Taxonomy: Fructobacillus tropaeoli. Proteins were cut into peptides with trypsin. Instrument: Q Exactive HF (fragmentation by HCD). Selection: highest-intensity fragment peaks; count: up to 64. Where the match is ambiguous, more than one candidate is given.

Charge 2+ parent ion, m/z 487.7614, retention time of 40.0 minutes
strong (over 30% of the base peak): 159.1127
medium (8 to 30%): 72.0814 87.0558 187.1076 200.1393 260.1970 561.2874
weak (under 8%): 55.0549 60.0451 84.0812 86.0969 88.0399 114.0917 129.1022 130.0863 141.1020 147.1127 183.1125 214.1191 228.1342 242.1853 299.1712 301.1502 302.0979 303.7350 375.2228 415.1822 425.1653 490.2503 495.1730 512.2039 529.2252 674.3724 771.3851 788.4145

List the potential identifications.
SVNLADDLK
Conf.: firm

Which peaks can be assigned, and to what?
mz,ion
147.11,y1
260.20,y2
375.22,y3
490.25,y4
561.29,y5
674.37,y6
788.41,y7
187.11,b2
301.15,b3
129.10,y1-H2O
130.09,y1-NH3
242.19,y2-H2O
771.39,y7-NH3
60.05,a1
159.11,a2
200.14,int. NL-CO
214.12,int. VN
228.13,int. NL
299.17,int. NLA
302.10,int. ADD
415.18,int. LADD
72.08,imm. V
84.08,imm. K-NH3
86.10,imm. L/I
87.06,imm. N
88.04,imm. D

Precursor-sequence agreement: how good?
Error +0.2 ppm vs. calculated m/z 487.7613.

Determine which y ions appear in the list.
y1, y2, y3, y4, y5, y6 and y7.

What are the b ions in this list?
b2 and b3.

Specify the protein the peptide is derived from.
Ribosomal protein S1 (RpsA) (R53137_KAKDMLNK_00085, A0ABN9YIH6), residues 59 to 67; it is shared, with other genes numbering 1.